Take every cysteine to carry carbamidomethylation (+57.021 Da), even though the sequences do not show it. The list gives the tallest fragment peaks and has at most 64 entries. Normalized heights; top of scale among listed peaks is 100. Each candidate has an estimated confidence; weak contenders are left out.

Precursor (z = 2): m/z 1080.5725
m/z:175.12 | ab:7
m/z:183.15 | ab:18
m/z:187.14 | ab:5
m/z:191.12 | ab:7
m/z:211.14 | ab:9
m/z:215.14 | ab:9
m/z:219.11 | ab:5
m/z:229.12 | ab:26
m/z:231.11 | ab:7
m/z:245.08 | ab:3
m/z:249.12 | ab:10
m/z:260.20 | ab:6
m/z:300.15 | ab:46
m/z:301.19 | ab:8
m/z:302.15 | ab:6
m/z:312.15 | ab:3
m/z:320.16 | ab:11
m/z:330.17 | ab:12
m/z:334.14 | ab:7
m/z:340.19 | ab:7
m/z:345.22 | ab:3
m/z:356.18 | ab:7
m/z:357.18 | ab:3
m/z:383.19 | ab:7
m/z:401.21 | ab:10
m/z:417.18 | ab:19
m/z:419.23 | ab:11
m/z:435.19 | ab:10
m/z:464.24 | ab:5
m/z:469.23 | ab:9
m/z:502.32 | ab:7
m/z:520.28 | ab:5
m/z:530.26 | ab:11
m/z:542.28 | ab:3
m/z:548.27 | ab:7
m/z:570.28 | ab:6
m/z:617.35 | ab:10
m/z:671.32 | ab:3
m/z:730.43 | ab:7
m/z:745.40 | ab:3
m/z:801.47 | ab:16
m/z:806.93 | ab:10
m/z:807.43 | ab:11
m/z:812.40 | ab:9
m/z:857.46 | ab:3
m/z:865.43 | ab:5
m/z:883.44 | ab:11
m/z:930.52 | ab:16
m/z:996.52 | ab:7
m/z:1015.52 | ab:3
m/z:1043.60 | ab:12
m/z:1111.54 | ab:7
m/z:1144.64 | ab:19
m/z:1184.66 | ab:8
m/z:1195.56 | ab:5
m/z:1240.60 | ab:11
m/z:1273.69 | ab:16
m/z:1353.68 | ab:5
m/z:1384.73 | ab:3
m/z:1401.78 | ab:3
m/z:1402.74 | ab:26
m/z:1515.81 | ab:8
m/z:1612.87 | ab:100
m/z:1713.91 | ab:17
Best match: LDAFTPIEETLEALDEILK
Estimated confidence: 99%
PTMs: none; Theoretical neutral mass: 2159.1249 Da; Error: +2.6 ppm; Explained intensity: 74%; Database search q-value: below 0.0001; Precursor neutral mass: 2159.130 Da
Assigned peaks:
m/z:175.12 | ab:7 | ion:n/a
m/z:183.15 | ab:18 | ion:int PI-CO
m/z:187.14 | ab:5 | ion:int TL-CO
m/z:191.12 | ab:7 | ion:int AF-CO
m/z:211.14 | ab:9 | ion:int PI
m/z:215.14 | ab:9 | ion:int TL
m/z:219.11 | ab:5 | ion:int AF
m/z:229.12 | ab:26 | ion:b2
m/z:231.11 | ab:7 | ion:int FT-H2O
m/z:245.08 | ab:3 | ion:int DE
m/z:249.12 | ab:10 | ion:int FT
m/z:260.20 | ab:6 | ion:y2
m/z:300.15 | ab:46 | ion:b3
m/z:301.19 | ab:8 | ion:n/a
m/z:302.15 | ab:6 | ion:int AFT-H2O
m/z:312.15 | ab:3 | ion:n/a
m/z:320.16 | ab:11 | ion:int AFT
m/z:330.17 | ab:12 | ion:n/a
m/z:334.14 | ab:7 | ion:int DAF
m/z:340.19 | ab:7 | ion:int PIE
m/z:345.22 | ab:3 | ion:n/a
m/z:356.18 | ab:7 | ion:n/a
m/z:357.18 | ab:3 | ion:n/a
m/z:383.19 | ab:7 | ion:n/a
m/z:401.21 | ab:10 | ion:n/a
m/z:417.18 | ab:19 | ion:n/a
m/z:419.23 | ab:11 | ion:n/a
m/z:435.19 | ab:10 | ion:int DAFT
m/z:464.24 | ab:5 | ion:n/a
m/z:469.23 | ab:9 | ion:int PIEE
m/z:502.32 | ab:7 | ion:y4
m/z:520.28 | ab:5 | ion:a5
m/z:530.26 | ab:11 | ion:b5-H2O
m/z:542.28 | ab:3 | ion:n/a
m/z:548.27 | ab:7 | ion:b5
m/z:570.28 | ab:6 | ion:int PIEET
m/z:617.35 | ab:10 | ion:y5
m/z:671.32 | ab:3 | ion:n/a
m/z:730.43 | ab:7 | ion:y6
m/z:745.40 | ab:3 | ion:n/a
m/z:801.47 | ab:16 | ion:y7
m/z:806.93 | ab:10 | ion:y14++
m/z:807.43 | ab:11 | ion:y14++ isotope
m/z:812.40 | ab:9 | ion:n/a
m/z:857.46 | ab:3 | ion:y15++
m/z:865.43 | ab:5 | ion:n/a
m/z:883.44 | ab:11 | ion:n/a
m/z:930.52 | ab:16 | ion:y8
m/z:996.52 | ab:7 | ion:n/a
m/z:1015.52 | ab:3 | ion:y18-NH3++
m/z:1043.60 | ab:12 | ion:y9
m/z:1111.54 | ab:7 | ion:n/a
m/z:1144.64 | ab:19 | ion:y10
m/z:1184.66 | ab:8 | ion:n/a
m/z:1195.56 | ab:5 | ion:n/a
m/z:1240.60 | ab:11 | ion:n/a
m/z:1273.69 | ab:16 | ion:y11
m/z:1353.68 | ab:5 | ion:n/a
m/z:1384.73 | ab:3 | ion:y12-H2O
m/z:1401.78 | ab:3 | ion:n/a
m/z:1402.74 | ab:26 | ion:y12
m/z:1515.81 | ab:8 | ion:y13
m/z:1612.87 | ab:100 | ion:y14
m/z:1713.91 | ab:17 | ion:y15

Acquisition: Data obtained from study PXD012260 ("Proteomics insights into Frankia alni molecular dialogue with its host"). The sample comes from Frankia alni ACN14a. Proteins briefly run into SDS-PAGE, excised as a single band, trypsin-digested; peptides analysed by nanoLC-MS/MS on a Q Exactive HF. Enzyme used for proteolysis: trypsin.